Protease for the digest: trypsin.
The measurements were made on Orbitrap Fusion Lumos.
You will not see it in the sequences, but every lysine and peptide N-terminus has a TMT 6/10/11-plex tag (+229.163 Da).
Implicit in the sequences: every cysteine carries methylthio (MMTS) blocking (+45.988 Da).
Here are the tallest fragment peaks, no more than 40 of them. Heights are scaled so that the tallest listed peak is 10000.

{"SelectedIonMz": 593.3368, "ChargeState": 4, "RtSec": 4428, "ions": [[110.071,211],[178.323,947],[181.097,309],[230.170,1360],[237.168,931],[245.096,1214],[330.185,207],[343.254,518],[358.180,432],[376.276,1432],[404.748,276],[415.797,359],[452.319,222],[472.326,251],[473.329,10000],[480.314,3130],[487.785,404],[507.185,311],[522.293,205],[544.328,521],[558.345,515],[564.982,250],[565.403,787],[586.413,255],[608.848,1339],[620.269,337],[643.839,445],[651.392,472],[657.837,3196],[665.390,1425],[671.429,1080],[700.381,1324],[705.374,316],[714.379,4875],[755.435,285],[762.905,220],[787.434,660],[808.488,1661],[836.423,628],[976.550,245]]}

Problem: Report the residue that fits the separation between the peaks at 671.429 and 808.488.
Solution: Gap 137.059: histidine (H), residue mass 137.059.

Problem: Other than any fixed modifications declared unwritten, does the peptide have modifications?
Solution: Yes, report phosphorylation on S8 and oxidation on M13.

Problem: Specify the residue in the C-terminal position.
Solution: Lysine (K)

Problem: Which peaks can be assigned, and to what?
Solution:
- 473.329: y2
- 714.379: b11 2+
- 657.837: b10 2+
- 808.488: b6
- 376.276: y1
- 665.390: b11-H3PO4 2+
- 230.170: cleaved tag
- 608.848: b10-H3PO4 2+
- 245.096: internal PM[Oxidation]
- 671.429: b5
- 237.168: y2 2+
- 787.434: b13-H3PO4 2+
- 836.423: b13 2+
- 544.328: b9-H3PO4 2+
- 558.345: b4
- 358.180: internal IPM[Oxidation]
- 487.785: b8-H3PO4 2+
- 620.269: internal PS[Phospho]LEI
- 705.374: b11-H2O 2+
- 507.185: internal PS[Phospho]LE
- 404.748: b6 2+
- 586.413: y3
- 762.905: b12 2+
- 110.071: immonium H

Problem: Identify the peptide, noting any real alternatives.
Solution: SVAAIHPS[Phospho]LEIPM[Oxidation]LIPK - firm

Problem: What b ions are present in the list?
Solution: b4, b5, b6, b10, b11, b12 and b13.

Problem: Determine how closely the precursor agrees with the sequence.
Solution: The mass error is -0.8 ppm, as the calculated m/z is 593.3373.

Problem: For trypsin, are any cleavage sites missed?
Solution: The peptide contains none.

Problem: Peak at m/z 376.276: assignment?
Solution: m/z 376.276 is assigned as y1, that is, the last residue (K), charge 1+.